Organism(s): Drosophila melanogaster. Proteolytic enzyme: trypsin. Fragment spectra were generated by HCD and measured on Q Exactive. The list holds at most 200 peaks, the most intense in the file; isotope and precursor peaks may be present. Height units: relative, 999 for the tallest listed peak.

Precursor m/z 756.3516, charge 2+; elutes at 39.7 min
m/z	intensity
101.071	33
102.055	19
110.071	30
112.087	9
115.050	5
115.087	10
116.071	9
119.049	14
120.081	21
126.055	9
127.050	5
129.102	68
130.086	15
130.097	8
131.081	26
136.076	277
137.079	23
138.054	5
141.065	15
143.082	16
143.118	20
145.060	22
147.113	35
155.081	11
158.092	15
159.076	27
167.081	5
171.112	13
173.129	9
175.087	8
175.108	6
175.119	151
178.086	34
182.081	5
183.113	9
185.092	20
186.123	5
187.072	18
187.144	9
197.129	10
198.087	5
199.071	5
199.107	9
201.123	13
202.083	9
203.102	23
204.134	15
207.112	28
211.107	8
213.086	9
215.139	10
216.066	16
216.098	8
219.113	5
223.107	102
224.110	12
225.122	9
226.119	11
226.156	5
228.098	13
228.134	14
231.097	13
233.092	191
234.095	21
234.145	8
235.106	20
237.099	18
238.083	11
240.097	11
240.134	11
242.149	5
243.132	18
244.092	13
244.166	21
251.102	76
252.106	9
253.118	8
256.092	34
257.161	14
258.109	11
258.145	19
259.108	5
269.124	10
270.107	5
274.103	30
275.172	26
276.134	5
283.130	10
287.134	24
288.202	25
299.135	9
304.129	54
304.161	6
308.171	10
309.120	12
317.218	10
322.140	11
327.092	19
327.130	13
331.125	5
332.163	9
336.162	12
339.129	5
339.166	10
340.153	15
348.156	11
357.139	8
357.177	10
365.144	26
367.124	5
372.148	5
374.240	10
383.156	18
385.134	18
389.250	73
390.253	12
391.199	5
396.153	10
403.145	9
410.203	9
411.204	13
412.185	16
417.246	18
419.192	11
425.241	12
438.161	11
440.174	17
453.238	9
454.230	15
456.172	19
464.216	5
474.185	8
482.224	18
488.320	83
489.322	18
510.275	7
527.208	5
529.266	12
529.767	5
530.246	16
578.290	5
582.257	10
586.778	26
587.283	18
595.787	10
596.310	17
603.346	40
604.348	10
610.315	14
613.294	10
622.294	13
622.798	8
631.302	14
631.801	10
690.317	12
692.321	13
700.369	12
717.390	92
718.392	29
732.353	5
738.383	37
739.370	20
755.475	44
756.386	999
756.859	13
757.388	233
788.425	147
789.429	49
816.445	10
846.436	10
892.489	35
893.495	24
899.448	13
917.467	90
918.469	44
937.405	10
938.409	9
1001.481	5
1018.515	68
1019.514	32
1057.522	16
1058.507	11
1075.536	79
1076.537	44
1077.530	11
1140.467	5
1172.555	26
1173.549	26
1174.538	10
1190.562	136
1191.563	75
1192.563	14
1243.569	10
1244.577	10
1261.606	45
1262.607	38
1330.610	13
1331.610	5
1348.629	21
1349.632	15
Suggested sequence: YSAN(deam)GTEANDVTLR
How sure: high
Next best: nothing close
PTMs: deamidation on N4
Monoisotopic mass: 1510.6900 Da
Precursor error: -0.9 ppm
Matched intensity: 49%
Stretches of unproven order: none
Identified fragments: E immonium at 102.055, R-NH3 immonium at 112.087, SA-CO internal at 131.081, Y immonium at 136.076, Y immonium 13C at 137.079, SA-H2O internal at 141.065, y1-NH3 at 158.092, SA internal at 159.076, VT-CO internal at 173.129, y1 at 175.119, VT-H2O internal at 183.113, AN(deam) internal at 187.072, TL-CO internal at 187.144, TL-H2O internal at 197.129, VT internal at 201.123, TE-CO internal at 203.102, TE-H2O internal at 213.086, TL internal at 215.139, a2 at 223.107, a2 13C at 224.110, TE internal at 231.097, b2-H2O at 233.092, b2-H2O 13C at 234.095, AN(deam)G internal at 244.092, b2 at 251.102, b2 13C at 252.106, SAN(deam)-H2O internal at 256.092, SAN(deam) internal at 274.103, y2 at 288.202, b3-H2O at 304.129, b3 at 322.140, SAN(deam)G internal at 331.125, y3 at 389.250, y3 13C at 390.253, N(deam)GTE internal at 403.145, y4 at 488.320, y4 13C at 489.322, y10-H2O²⁺ at 529.266, y10-H2O²⁺ 13C at 529.767, y11-H2O²⁺ at 586.778, y11-H2O²⁺ 13C at 587.283, y11²⁺ at 595.787, y5 at 603.346, y5 13C at 604.348, y12-H2O²⁺ at 622.294, y12-H2O²⁺ 13C at 622.798, y12²⁺ at 631.302, y12²⁺ 13C at 631.801, y6-NH3 at 700.369, y6 at 717.390, y6 13C at 718.392, y7 at 788.425, y7 13C at 789.429, y8-H2O at 899.448, y8 at 917.467, y8 13C at 918.469, y9-NH3 at 1001.481, y9 at 1018.515, y9 13C at 1019.514, y10-H2O at 1057.522, y10-NH3 at 1058.507, y10 at 1075.536, y10 13C at 1076.537, y11-H2O at 1172.555, y11-H2O 13C at 1173.549, y11 at 1190.562, y11 13C at 1191.563, y11 13C2 at 1192.563, y12-NH3 at 1244.577, y12 at 1261.606, y12 13C at 1262.607, y13-H2O at 1330.610, y13-H2O 13C at 1331.610, y13 at 1348.629, y13 13C at 1349.632